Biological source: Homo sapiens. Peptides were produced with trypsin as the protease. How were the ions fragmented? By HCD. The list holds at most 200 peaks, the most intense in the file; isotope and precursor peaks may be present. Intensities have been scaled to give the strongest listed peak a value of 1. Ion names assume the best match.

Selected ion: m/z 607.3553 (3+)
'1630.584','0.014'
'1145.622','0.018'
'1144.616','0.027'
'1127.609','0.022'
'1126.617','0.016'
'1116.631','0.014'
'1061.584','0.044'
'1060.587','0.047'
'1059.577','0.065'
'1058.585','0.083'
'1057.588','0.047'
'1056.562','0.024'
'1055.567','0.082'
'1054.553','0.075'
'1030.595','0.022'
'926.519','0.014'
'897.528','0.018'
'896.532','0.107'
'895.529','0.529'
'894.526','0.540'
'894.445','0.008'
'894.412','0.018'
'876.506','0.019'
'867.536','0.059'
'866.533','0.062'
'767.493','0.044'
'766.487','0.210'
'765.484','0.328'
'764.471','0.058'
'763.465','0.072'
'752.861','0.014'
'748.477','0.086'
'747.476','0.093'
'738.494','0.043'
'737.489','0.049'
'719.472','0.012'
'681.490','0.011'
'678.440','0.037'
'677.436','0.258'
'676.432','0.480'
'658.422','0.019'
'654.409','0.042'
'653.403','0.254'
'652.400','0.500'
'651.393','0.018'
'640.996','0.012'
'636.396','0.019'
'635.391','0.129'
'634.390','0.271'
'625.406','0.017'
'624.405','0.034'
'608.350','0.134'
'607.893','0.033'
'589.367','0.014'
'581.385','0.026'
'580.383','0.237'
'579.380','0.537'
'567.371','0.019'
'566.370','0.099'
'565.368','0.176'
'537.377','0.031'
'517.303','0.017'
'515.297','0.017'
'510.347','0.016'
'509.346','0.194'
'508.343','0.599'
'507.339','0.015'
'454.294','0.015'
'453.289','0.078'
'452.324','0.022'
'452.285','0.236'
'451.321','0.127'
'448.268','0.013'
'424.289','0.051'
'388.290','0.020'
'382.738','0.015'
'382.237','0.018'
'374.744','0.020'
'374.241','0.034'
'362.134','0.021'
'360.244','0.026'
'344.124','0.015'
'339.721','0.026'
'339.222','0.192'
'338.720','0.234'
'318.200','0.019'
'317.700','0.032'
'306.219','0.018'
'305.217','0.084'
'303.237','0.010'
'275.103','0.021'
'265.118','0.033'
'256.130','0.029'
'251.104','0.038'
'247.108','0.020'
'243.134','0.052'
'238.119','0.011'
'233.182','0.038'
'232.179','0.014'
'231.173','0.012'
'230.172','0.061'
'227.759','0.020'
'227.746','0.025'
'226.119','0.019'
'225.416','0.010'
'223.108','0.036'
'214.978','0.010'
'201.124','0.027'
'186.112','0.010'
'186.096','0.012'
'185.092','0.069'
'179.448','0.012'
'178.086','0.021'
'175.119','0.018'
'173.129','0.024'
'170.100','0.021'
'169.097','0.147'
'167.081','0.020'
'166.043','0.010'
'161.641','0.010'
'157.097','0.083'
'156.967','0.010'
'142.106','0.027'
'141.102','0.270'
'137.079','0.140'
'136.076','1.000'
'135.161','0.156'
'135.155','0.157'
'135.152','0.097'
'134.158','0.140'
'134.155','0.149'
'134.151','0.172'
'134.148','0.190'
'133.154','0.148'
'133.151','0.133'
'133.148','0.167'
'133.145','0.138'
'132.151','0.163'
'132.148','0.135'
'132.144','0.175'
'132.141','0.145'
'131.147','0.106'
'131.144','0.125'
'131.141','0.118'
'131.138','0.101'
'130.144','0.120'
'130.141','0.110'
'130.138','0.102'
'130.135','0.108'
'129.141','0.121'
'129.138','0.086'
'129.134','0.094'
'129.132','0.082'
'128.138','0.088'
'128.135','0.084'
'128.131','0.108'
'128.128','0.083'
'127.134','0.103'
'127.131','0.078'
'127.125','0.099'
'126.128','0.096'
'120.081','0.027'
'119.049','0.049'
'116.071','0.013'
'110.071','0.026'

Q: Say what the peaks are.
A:
y1: 451.321
y2: 508.343
y3: 579.380
y4: 676.432
y4²⁺: 338.720
y5: 763.465
y5²⁺: 382.237
y7: 1055.567
b1: 452.285
b2: 565.368
b3: 652.400
b4: 765.484
b5: 894.526
b6: 1057.588
b7: 1144.616
y4-H2O: 658.422
b3-H2O: 634.390
b4-H2O: 747.476
b7-H2O: 1126.617
a1: 424.289
a2: 537.377
a3: 624.405
a4: 737.489
a5: 866.533
a7: 1116.631
PA-CO internal: 141.102
SP-CO internal: 157.097
SP-H2O internal: 167.081
PA internal: 169.097
LS-CO internal: 173.129
SP internal: 185.092
LS internal: 201.124
YS-CO internal: 223.108
PAG internal: 226.119
SPA-H2O internal: 238.119
LE internal: 243.134
YS internal: 251.104
SPA internal: 256.130
imm. F: 120.081
imm. Y: 136.076
cleaved tag: 305.217
tag reporter: 126.128
tag reporter: 127.125
tag reporter: 127.131
tag reporter: 127.134
tag reporter: 128.128
tag reporter: 128.131
tag reporter: 128.135
tag reporter: 128.138
tag reporter: 129.132
tag reporter: 129.134
tag reporter: 129.138
tag reporter: 129.141
tag reporter: 130.135
tag reporter: 130.138
tag reporter: 130.141
tag reporter: 130.144
tag reporter: 131.138
tag reporter: 131.141
tag reporter: 131.144
tag reporter: 131.147
tag reporter: 132.141
tag reporter: 132.144
tag reporter: 132.148
tag reporter: 132.151
tag reporter: 133.145
tag reporter: 133.148
tag reporter: 133.151
tag reporter: 133.154
tag reporter: 134.148
tag reporter: 134.151
tag reporter: 134.155
tag reporter: 134.158
tag reporter: 135.152
tag reporter: 135.155
tag reporter: 135.161
imm. Y iso1: 137.079
PA-CO internal iso1: 142.106
PA internal iso1: 170.100
SP internal iso1: 186.096
cleaved tag iso1: 306.219
y4²⁺ iso1: 339.222
y4²⁺ iso2: 339.721
y5²⁺ iso1: 382.738
y1 iso1: 452.324
b1 iso1: 453.289
b1 iso2: 454.294
y2 iso1: 509.346
y2 iso2: 510.347
b2 iso1: 566.370
b2 iso2: 567.371
y3 iso1: 580.383
y3 iso2: 581.385
a3 iso1: 625.406
b3-H2O iso1: 635.391
b3-H2O iso2: 636.396
b3 iso1: 653.403
b3 iso2: 654.409
y4 iso1: 677.436
y4 iso2: 678.440
a4 iso1: 738.494
b4-H2O iso1: 748.477
y5 iso1: 764.471
b4 iso1: 766.487
b4 iso2: 767.493
a5 iso1: 867.536
b5 iso1: 895.529
b5 iso2: 896.532
b5 iso3: 897.528
y7 iso1: 1056.562
b7 iso1: 1145.622

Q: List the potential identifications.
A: (+304.21)-FLSLEYSPAGK(+304.21)
Probability correct: 0.99